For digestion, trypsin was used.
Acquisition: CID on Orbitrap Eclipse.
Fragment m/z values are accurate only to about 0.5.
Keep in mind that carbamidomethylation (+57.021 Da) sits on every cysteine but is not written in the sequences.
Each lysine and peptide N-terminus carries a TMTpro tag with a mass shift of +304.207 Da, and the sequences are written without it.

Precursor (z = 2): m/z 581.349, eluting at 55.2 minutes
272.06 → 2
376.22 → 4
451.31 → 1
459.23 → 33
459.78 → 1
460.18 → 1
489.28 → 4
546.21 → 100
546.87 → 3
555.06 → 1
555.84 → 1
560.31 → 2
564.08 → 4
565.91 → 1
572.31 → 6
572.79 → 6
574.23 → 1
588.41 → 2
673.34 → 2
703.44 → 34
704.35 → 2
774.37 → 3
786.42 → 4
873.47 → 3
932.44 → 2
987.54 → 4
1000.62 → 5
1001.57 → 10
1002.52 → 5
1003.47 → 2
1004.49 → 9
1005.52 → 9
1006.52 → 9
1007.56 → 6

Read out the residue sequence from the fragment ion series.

The 2+ precursor at m/z 581.349 corresponds to a neutral mass of 1160.683 Da.

y series, read from the C-terminus, beginning at water plus a proton (19.018):
y? 459.23: +440.21 = residues left unassigned
y? 673.34: +214.11 = tentatively D + V, or L/I + T, order unknown
y? 786.42: +113.08 = L/I
Subtract the last y ion from the whole peptide (MH+): 375.27 = A with the terminal +304.21

Series: b; read from: N-terminus; start: a proton (1.007):
b1 376.22: +375.21 = A with the terminal +304.21
b2 489.28: +113.06 = L/I
b3 588.41: +99.13 = V
b4 703.44: +115.03 = D
b5 774.37: +70.93 = A
b6 873.47: +99.10 = V
b7 987.54: +114.07 = N
Beyond the last b ion, up to the whole peptide (MH+, less water): 156.14 = R

Match = AIVDAVNR, mass (calc.) = 1160.684 Da. Note that the steps do not separate L from I.

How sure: secure, 99%
Fragment matches: y4 459.23, y6 673.34, y7 786.42, b1 376.22, b2 489.28, b3 588.41, b4 703.44, b5 774.37, b6 873.47, b7 987.54, y2-NH3 272.06, precursor-H2O^2 572.31, b4+i 704.35